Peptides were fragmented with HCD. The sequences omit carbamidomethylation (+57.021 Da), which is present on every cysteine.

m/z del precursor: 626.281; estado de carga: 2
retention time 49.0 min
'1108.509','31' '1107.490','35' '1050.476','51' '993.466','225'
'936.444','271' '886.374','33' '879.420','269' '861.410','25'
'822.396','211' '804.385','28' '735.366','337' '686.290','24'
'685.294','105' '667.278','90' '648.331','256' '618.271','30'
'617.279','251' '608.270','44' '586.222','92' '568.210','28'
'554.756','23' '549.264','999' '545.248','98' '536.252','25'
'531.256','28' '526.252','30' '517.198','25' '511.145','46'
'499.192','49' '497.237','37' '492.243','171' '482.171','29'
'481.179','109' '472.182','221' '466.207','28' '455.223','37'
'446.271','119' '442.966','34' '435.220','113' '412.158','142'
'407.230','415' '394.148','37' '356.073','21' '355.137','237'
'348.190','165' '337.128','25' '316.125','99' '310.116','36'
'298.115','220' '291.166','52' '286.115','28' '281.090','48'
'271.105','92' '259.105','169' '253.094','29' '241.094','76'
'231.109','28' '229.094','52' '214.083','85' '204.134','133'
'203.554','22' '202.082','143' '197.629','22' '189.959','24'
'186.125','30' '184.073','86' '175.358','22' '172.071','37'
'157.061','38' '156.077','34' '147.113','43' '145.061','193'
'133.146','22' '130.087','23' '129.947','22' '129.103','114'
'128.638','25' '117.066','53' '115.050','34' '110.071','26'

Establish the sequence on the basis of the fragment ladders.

Precursor record: m/z 626.281 | charge 2+ | neutral mass 1250.547 Da.

y series, read from the C-terminus, starting from water plus a proton (19.018):
y1 147.113: +128.095 = K
y2 204.134: +57.021 = G
y3 291.166: +87.032 = S
y4 348.190: +57.024 = G
y5 435.220: +87.030 = S
y6 492.243: +57.023 = G
y7 549.264: +57.021 = G
y8 648.331: +99.067 = V
y9 735.366: +87.035 = S
y10 822.396: +87.030 = S
y11 879.420: +57.024 = G
y12 936.444: +57.024 = G
y13 993.466: +57.022 = G
y14 1050.476: +57.010 = G
Spacing between the final y ion and MH+: 201.08 = possibly N + S (order not shown)

b ladder, starting at 1.007 for a proton, read from the N-terminus:
b2 145.061: +144.054 = possibly G + S (order not shown)
b3 202.082: +57.021 = G
b4 259.105: +57.023 = G
b5 316.125: +57.020 = G
b? 517.198: +201.073 = possibly N + S (order not shown)

From these steps alone: (144.054 Da)GGGGGSSVGGSGSGK.

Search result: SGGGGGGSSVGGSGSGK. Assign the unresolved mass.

- SG: calculated 144.053, observed 144.054
Peptide mass: 1250.549 Da (calculated).

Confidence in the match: 99%
Identified fragments:
mz,ion
115.050,int GG
117.066,a2
129.103,y1-H2O
130.087,y1-NH3
145.061,b2
147.113,y1
172.071,int GGG
184.073,b3-H2O
186.125,y2-H2O
202.082,b3
204.134,y2
229.094,int GGGG
231.109,a4
241.094,b4-H2O
259.105,b4
291.166,y3
298.115,b5-H2O
316.125,b5
348.190,y4
355.137,b6-H2O
412.158,b7-H2O
435.220,y5
492.243,y6
497.237,y13^2+
499.192,b8-H2O
517.198,b8
531.256,y7-H2O
545.248,y15-H2O^2+
549.264,y7
586.222,b9-H2O
617.279,precursor-H2O^2+
648.331,y8
685.294,b10-H2O
735.366,y9
804.385,y10-H2O
822.396,y10
861.410,y11-H2O
879.420,y11
886.374,b13-H2O
936.444,y12
993.466,y13
1050.476,y14